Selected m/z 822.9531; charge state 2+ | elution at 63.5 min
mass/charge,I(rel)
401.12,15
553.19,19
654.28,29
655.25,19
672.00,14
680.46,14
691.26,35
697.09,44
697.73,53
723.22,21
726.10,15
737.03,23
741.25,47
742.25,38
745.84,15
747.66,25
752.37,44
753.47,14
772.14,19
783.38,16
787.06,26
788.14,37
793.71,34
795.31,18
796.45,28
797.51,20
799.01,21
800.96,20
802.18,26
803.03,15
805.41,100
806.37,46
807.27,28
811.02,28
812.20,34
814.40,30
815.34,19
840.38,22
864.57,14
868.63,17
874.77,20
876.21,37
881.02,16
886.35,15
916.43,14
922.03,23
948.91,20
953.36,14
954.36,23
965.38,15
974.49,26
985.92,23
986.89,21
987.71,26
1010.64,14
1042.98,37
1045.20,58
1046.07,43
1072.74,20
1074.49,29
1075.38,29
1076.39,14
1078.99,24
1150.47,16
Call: ATLN(+0.98)GISFVSPATPIR
Match confidence: 95%
Precursor mass error: +2.1 ppm; Intensity explained: 23%; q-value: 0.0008; Measured neutral mass: 1643.892 Da; Residues whose order the peaks leave open: A1-T2, G5-I6, S7-F8, P11-R16
Fragment ions: 654.28 = y6, 741.25 = y7, 840.38 = y8, 1074.49 = y10, 680.46 = y13(2+), 737.03 = y14(2+), 401.12 = b4, 805.41 = b8, 553.19 = b6-18, 886.35 = b9-18, 974.49 = b10-17, 806.37 = b8 13C

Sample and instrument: enzyme=trypsin. Fragmentation mode: CID. Fragment tolerance: 0.5 m/z.